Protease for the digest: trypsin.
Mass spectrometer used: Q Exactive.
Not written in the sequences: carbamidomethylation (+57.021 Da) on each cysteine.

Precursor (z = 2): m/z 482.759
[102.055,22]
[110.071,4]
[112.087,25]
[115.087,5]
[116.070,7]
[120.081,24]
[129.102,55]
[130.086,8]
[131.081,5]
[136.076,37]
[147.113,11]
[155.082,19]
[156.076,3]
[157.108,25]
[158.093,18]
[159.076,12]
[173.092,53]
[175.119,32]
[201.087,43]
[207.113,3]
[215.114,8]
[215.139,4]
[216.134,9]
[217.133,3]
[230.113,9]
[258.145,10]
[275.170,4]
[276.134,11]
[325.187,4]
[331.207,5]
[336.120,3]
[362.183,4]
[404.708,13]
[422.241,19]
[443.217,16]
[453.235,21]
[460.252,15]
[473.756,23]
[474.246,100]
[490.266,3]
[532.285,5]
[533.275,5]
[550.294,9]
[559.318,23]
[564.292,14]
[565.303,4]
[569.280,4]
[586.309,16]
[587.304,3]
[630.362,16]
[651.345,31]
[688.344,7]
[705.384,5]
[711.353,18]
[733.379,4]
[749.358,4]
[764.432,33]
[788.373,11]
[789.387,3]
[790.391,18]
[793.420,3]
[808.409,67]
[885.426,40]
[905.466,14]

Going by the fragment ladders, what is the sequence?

From precursor m/z 482.759 and charge 2+, the neutral mass comes to 963.503 Da.

y series, read from the C-terminus, starting from water plus a proton (19.018):
y1 175.119: +156.101 = R
y? 564.292: +389.173 = a stretch that the mass alone does not identify
y? 711.353: +147.061 = F
y? 808.409: +97.056 = P
Final y -> MH+: 156.10 = R

Reading from the N-terminal end, the b series starts at a proton (1.007):
b? 586.309: +585.302 = a stretch that the mass alone does not identify
b? 733.379: +147.070 = F
b? 790.391: +57.012 = G
Delta mass, final b ion to full peptide (MH+ minus water): 156.11 = R

Across the two ladders, b 586.309 to the complement of y 564.292: 185.08 = tentatively A + N, or G + Q, order unknown

So far the sequence reads RPF<185.08>FGR, with masses in place of the unread parts.

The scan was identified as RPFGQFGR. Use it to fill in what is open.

GQ accounts for the 185.08 gap (calc. 185.080).
Total: 963.504 Da calculated, 963.503 Da from the precursor.

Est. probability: 99%
Identified fragments: precursor-17^2 at 474.246; y7 at 808.409; y1 at 175.119; y1-18 at 157.108; immonium R-17 at 112.087; immonium F at 120.081; precursor-18^2 at 473.756; b7 at 790.391; y6 at 711.353; y1-17 at 158.093; b5 at 586.309; y5 at 564.292; y7^2 at 404.708; y2-17 at 215.114; a6 at 705.384; y3-17 at 362.183; b6 at 733.379; b5-17 at 569.280